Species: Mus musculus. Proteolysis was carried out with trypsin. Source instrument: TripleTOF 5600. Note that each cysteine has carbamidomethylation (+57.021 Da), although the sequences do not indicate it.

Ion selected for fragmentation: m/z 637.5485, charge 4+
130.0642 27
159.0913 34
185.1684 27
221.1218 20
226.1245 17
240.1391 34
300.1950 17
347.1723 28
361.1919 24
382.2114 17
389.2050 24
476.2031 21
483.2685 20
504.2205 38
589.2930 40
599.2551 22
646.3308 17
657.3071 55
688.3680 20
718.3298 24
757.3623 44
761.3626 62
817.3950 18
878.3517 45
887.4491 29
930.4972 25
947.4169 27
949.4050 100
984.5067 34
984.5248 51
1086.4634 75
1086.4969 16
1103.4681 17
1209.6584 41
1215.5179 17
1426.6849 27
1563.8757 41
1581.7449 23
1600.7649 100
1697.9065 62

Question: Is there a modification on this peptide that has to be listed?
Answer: Modifications to report: none.

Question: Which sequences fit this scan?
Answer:
1) KEPGAYDWSSIVQHACELEGDR (99%)

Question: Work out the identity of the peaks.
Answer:
949.4050 → y8
1600.7649 → y14
1086.4634 → y9
657.3071 → y11^2
878.3517 → y7
757.3623 → y13^2
589.2930 → y5
159.0913 → imm(W)
347.1723 → y3
947.4169 → b8
1426.6849 → y12
718.3298 → y6
1581.7449 → b14-NH3
599.2551 → y10-NH3^2
476.2031 → y4
646.3308 → b6
1103.4681 → b10-H2O

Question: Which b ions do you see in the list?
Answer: b6 and b8.

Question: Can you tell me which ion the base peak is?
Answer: For m/z 949.4050, the assignment is y8: the last 8 residues (ACELEGDR), charge 1+.